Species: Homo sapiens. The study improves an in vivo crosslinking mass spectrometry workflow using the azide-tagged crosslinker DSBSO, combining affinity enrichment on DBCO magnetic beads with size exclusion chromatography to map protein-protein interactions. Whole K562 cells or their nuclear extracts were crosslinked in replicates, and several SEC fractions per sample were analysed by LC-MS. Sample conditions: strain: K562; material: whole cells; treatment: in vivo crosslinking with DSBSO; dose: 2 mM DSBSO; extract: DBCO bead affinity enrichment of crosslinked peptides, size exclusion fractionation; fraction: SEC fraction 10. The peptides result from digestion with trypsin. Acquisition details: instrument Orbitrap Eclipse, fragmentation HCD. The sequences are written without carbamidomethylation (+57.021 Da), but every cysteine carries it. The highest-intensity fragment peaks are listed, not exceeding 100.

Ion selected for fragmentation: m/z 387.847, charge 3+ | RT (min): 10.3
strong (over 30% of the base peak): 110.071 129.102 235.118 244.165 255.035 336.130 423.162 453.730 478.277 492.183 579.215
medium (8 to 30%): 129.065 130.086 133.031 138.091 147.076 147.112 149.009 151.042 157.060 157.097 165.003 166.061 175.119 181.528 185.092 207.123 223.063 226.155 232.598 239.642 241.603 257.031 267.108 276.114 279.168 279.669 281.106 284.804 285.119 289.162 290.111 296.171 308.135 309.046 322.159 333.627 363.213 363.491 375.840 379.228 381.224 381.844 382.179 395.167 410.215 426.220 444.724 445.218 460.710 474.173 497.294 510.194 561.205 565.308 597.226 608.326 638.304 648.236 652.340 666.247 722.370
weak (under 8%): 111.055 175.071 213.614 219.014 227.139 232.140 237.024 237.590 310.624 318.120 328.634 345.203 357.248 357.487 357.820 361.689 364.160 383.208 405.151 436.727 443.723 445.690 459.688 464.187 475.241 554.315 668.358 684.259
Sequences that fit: {"[-17.0265]-QSHSSSSPHPK": "99%"}
Mods: cyclisation to pyroglutamate on the N-terminus | Source protein: Serine/arginine repetitive matrix protein 2 (SRRM2, Q9UQ35) | Observed mass: 1160.519 Da | Residues whose order the peaks leave open: Q1-H3
Ion assignments: {"147.112": "y1", "244.165": "y2", "381.224": "y3", "478.277": "y4", "239.642": "y4(2+)", "565.308": "y5", "652.340": "y6", "336.130": "b3", "423.162": "b4", "510.194": "b5", "597.226": "b6", "684.259": "b7", "459.688": "b9(2+)", "129.102": "y1-18", "130.086": "y1-17", "226.155": "y2-18", "227.139": "y2-17", "363.213": "y3-18", "318.120": "b3-18", "405.151": "b4-18", "492.183": "b5-18", "579.215": "b6-18", "290.111": "b6-18(2+)", "666.247": "b7-18", "333.627": "b7-18(2+)", "308.135": "a3", "395.167": "a4", "381.844": "precursor-18(3+)", "110.071": "imm(H)"}